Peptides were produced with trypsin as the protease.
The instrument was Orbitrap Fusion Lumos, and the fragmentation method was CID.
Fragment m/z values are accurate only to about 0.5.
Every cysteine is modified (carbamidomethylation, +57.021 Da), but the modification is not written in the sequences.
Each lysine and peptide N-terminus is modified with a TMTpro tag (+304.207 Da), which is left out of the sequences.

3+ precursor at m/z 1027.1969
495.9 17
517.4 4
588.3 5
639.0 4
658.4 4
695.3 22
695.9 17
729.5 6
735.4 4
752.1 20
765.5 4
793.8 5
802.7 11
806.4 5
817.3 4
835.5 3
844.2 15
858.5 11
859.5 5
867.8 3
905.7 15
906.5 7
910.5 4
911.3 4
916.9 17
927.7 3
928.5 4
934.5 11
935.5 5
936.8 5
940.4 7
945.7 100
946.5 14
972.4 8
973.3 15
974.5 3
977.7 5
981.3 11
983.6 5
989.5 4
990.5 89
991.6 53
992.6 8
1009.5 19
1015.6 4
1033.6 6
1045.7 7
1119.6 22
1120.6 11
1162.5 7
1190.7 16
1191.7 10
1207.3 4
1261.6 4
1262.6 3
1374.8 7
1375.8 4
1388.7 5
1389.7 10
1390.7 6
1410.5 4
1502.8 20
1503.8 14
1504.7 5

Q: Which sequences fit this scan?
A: GDEEAQVENLITTNAAEPQKAEN
Probability: 99%

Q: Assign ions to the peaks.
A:
* 945.7 = b15++
* 990.5 = y6
* 991.6 = y6 isotope
* 1119.6 = y7
* 752.1 = b11++
* 1502.8 = b11
* 495.9 = y6++
* 1190.7 = y8
* 844.2 = b13-H2O++
* 1503.8 = b11 isotope
* 1120.6 = y7 isotope
* 934.5 = b6
* 981.3 = b16++
* 802.7 = b12++
* 1389.7 = b10
* 1191.7 = y8 isotope
* 906.5 = a6
* 1162.5 = b8
* 1045.7 = b17++
* 1390.7 = b10 isotope
* 1033.6 = b7
* 806.4 = b5
* 588.3 = b3-H2O
* 935.5 = b6 isotope
* 1261.6 = y9
* 765.5 = y4
* 735.4 = b4
* 1262.6 = y9 isotope

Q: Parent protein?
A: FXYD domain-containing ion transport regulator 6 (Fxyd6, Q91XV6), residues 72 to 94.

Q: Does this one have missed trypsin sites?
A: Total missed: 1 (after K20).

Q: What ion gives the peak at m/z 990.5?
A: m/z 990.5 = y6; the last 6 residues (PQKAEN), charge 1+.